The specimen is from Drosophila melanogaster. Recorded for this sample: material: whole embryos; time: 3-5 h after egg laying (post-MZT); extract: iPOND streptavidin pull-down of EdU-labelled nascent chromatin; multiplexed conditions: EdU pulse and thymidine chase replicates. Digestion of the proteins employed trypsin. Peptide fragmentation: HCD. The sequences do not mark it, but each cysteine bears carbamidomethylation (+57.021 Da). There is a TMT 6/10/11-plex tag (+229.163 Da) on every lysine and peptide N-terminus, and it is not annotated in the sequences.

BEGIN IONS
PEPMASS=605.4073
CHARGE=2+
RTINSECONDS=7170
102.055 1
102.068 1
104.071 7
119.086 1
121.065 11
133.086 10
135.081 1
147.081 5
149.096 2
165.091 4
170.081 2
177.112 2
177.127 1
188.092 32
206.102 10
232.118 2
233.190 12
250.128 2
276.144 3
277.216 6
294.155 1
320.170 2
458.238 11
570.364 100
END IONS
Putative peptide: unassigned